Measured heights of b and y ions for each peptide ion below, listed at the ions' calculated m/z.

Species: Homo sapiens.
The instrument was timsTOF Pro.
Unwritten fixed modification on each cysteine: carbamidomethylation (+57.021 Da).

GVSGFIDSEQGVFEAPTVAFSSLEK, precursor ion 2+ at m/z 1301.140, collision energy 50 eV
476.271 / 85 y4
563.304 / 48 y5
710.372 / 100 y6
781.409 / 18 y7
892.405 / 51 b9
1020.463 / 48 b10
1078.578 / 9 y10
1149.615 / 57 y11
1176.553 / 44 b12
1452.664 / 97 b14
1523.701 / 77 b15

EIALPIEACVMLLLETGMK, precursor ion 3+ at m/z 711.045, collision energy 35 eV
314.171 / 91 b3
427.255 / 38 b4
436.222 / 100 y4
565.265 / 64 y5
637.392 / 44 b6
678.349 / 77 y6
766.435 / 31 b7
791.433 / 93 y7
852.940 / 61 y15²⁺
904.517 / 80 y8
1035.558 / 52 y9
1134.626 / 38 y10

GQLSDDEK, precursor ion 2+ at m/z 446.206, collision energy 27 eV
276.155 / 33 y2
299.171 / 31 b3
391.182 / 28 y3
506.209 / 65 y4
593.241 / 100 y5
706.325 / 91 y6

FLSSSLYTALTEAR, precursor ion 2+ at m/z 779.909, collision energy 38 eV
261.160 / 30 b2
348.192 / 19 b3
435.224 / 28 b4
476.246 / 32 y4
522.256 / 22 b5
589.330 / 36 y5
635.340 / 27 b6
660.367 / 66 y6
761.415 / 100 y7
899.451 / 21 b8
924.479 / 55 y8
970.488 / 29 b9
1037.563 / 27 y9
1124.595 / 35 y10
1211.627 / 17 y11
1298.659 / 34 y12

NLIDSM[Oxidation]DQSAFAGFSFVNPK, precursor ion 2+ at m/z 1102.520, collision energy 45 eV
604.345 / 77 y5
691.377 / 61 y6
805.340 / 100 b7
838.446 / 78 y7
895.467 / 93 y8
966.504 / 74 y9
1113.573 / 61 y10
1309.573 / 18 b12
1399.700 / 10 y13
1600.695 / 34 b15

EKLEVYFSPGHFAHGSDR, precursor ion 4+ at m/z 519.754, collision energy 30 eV
290.146 / 58 y2
434.199 / 82 y4
463.715 / 100 y8²⁺
492.226 / 83 y9²⁺
500.271 / 83 b4
540.752 / 91 y10²⁺
571.258 / 66 y5
584.268 / 75 y11²⁺
599.340 / 55 b5
642.295 / 66 y6
762.403 / 46 b6
789.364 / 79 y7
926.423 / 20 y8
983.444 / 57 y9
1080.497 / 66 y10
1167.529 / 40 y11

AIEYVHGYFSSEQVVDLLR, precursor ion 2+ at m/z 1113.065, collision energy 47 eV
314.171 / 68 b3
576.303 / 52 b5
713.362 / 32 b6
770.383 / 100 b7
1080.515 / 38 b9
1145.616 / 48 y10
1649.828 / 66 y14

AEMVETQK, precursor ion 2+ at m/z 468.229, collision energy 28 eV
376.219 / 100 y3
505.262 / 42 y4
604.330 / 55 y5
735.371 / 65 y6
864.413 / 54 y7

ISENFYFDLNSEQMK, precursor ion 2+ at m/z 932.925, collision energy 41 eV
201.123 / 51 b2
444.209 / 79 b4
535.254 / 61 y4
591.277 / 52 b5
622.286 / 100 y5
736.329 / 57 y6
754.341 / 59 b6
849.413 / 37 y7
901.409 / 42 b7
964.440 / 40 y8
1016.436 / 37 b8
1111.509 / 29 y9
1274.572 / 37 y10

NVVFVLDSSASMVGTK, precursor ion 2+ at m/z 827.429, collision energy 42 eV
305.182 / 61 y3
313.187 / 100 b3
460.255 / 57 b4
559.324 / 70 b5
622.323 / 62 y6
672.408 / 60 b6
693.360 / 54 y7
780.392 / 29 y8
867.424 / 23 y9
982.451 / 47 y10
1095.535 / 68 y11
1194.604 / 48 y12
1341.672 / 32 y13
1440.740 / 44 y14

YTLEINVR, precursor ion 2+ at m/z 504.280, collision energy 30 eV
265.118 / 50 b2
274.187 / 40 y2
388.230 / 64 y3
501.314 / 15 y4
630.357 / 85 y5
743.441 / 100 y6
844.489 / 75 y7

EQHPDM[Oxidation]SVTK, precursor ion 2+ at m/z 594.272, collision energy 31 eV
347.229 / 100 y3
434.261 / 28 y4
581.296 / 64 y5
793.376 / 44 y7
841.315 / 51 b7
930.435 / 64 y8

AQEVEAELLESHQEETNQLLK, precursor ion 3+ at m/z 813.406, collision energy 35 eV
260.197 / 44 y2
329.146 / 39 b3
373.281 / 5 y3
557.257 / 28 b5
620.320 / 52 y10²⁺
628.294 / 77 b6
663.836 / 47 y11²⁺
716.430 / 54 y6
728.357 / 31 y12²⁺
784.899 / 30 y13²⁺
841.441 / 54 y14²⁺
905.963 / 66 y15²⁺
941.481 / 100 y16²⁺
983.504 / 67 b9
1006.003 / 56 y17²⁺
1055.537 / 67 y18²⁺
1102.574 / 29 y9
1120.058 / 29 y19²⁺
1184.087 / 35 y20²⁺
1239.633 / 13 y10
1455.707 / 43 y12